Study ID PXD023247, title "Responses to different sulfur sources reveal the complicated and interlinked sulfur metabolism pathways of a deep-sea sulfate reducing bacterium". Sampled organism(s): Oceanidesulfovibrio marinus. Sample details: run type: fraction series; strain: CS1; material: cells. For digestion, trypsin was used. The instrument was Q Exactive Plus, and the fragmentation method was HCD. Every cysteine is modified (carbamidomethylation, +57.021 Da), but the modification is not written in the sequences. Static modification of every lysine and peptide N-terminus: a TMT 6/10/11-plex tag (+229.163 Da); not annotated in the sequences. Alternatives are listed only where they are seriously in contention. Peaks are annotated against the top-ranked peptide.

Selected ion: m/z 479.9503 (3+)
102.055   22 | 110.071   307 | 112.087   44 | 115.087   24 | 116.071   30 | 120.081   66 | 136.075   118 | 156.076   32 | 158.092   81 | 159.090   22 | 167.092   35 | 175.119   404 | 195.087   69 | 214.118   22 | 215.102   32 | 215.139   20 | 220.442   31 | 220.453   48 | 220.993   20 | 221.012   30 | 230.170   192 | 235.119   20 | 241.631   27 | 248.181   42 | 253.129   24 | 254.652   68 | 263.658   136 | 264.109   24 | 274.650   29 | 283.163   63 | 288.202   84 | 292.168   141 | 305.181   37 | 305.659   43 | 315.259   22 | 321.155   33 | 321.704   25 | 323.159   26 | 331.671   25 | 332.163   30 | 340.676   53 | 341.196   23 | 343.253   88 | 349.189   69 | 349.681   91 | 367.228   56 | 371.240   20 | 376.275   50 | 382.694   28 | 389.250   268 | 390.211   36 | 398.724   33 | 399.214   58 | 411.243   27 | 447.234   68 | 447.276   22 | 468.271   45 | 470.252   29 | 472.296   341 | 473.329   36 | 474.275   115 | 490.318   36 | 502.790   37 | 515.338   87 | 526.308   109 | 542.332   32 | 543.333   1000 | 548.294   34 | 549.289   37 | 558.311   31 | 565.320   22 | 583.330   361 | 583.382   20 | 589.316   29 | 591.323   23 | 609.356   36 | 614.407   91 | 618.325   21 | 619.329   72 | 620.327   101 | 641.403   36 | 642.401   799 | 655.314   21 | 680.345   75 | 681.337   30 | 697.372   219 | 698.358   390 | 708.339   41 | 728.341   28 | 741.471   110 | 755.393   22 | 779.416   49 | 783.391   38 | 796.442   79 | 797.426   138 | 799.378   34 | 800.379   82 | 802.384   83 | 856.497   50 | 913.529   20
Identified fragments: {"102.055": "imm E", "110.071": "imm H", "112.087": "imm R-NH3", "158.092": "y1-NH3", "167.092": "int. GH-CO", "175.119": "y1", "195.087": "int. GH", "214.118": "int. VN", "215.139": "int. TL", "230.170": "tag ion", "254.652": "y4-H2O++", "263.658": "y4++", "283.163": "y5-H2O++", "288.202": "y2", "292.168": "y5++", "315.259": "a1", "340.676": "y6-NH3++", "343.253": "b1", "349.189": "y6++", "371.240": "y3-H2O", "389.250": "y3", "390.211": "y7-NH3++", "398.724": "y7++", "472.296": "b2", "474.275": "parent-NH3+++", "515.338": "a3", "526.308": "y4", "543.333": "b3", "548.294": "y10++", "565.320": "y5-H2O", "583.330": "y5", "614.407": "a4", "642.401": "b4", "680.345": "y6-NH3", "697.372": "y6", "741.471": "b5", "779.416": "y7-NH3", "796.442": "y7"}
Peptide: LEAVVNGHTLR
How sure: 0.99
Mods: only the fixed ones
Elemental formula: C60[13C]4H109N18[15N]O18
Monoisotopic mass: 1436.8303 Da
Intensity explained: 67%
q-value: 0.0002
Organism: Oceanidesulfovibrio marinus
Observed mass: 1436.829 Da